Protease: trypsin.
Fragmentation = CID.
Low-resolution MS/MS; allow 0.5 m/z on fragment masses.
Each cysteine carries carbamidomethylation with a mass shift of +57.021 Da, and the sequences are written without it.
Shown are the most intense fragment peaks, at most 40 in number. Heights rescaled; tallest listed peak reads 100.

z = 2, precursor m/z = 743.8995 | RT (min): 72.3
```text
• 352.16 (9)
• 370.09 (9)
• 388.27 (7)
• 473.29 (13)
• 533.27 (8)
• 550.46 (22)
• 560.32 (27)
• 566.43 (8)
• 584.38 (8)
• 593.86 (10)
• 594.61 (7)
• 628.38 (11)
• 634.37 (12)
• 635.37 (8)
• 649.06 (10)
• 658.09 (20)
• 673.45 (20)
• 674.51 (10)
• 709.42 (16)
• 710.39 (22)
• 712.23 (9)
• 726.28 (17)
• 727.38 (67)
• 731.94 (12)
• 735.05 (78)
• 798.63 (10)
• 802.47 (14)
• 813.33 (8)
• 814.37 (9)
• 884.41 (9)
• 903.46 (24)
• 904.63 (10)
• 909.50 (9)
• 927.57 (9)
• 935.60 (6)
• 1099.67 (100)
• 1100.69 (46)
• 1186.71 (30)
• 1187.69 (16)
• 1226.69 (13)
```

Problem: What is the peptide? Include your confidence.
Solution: TAGASPVTELSANIR
Posterior probability: 99%

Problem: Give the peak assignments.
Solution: y4 = 473.29, y5 = 560.32, y6 = 673.45, y7 = 802.47, y8 = 903.46, y10 = 1099.67, y10²⁺ = 550.46, y11 = 1186.71, y11²⁺ = 593.86, y13²⁺ = 658.09, b5 = 388.27, b7 = 584.38, b9 = 814.37, b10 = 927.57, y13-H2O²⁺ = 649.06, b10-H2O = 909.50, parent-H2O²⁺ = 735.05, y6+i = 674.51, y8+i = 904.63, y10+i = 1100.69, y11+i = 1187.69

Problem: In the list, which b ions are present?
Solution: b5, b7, b9 and b10.

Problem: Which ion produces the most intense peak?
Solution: m/z 1099.67 is assigned as y10, that is, the last 10 residues (PVTELSANIR), charge 1+.

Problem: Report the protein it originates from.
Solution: Isochorismatase (dhbB, P45743), residues 47 to 61.